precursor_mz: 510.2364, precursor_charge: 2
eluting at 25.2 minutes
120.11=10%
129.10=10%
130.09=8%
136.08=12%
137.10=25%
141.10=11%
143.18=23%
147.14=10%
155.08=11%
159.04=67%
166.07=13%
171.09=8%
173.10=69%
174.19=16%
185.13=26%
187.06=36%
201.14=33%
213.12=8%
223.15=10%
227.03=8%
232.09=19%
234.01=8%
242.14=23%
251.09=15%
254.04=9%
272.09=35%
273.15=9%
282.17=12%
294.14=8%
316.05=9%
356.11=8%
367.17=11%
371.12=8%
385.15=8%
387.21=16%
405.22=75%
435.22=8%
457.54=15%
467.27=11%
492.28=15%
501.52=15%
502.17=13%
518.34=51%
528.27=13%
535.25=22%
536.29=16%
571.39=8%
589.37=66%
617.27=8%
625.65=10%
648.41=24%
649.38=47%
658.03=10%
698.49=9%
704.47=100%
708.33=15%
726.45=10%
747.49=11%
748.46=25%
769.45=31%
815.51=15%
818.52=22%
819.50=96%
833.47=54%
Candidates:
1. DAEDAIYGR(+10) (high, 99%)
Modified residues: a heavy SILAC label on R9 | Molecular formula: C36[13C]6H64N8[15N]4O17 | Share of listed intensity explained: 40% | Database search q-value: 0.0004 | Source protein: Serine/arginine-rich splicing factor 9 (SRSF9, Q13242) | Location: 64-72 | Organism: Homo sapiens | Observed mass: 1018.458 Da
Fragment annotation:
mz,ion
185.13,y1
242.14,y2
405.22,y3
518.34,y4
589.37,y5
704.47,y6
833.47,y7
187.06,b2
316.05,b3
502.17,b5
387.21,y3-H2O
159.04,a2
501.52,parent-H2O++
136.08,immonium Y

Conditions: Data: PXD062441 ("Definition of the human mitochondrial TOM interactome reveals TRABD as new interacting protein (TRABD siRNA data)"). The sample under study is from Homo sapiens. Sample conditions: strain: HEK293 Flp-In T-REx; material: whole cell lysate; medium: SILAC DMEM high glucose with 10% dialyzed FBS; time: 72 h after siRNA transfection; silac mix: TRABD siRNA versus non-targeting siRNA. Proteins were cut into peptides with trypsin. Spectra were recorded on Orbitrap Ascend using HCD fragmentation. Fragment masses are of low resolution, good to about 0.5 m/z.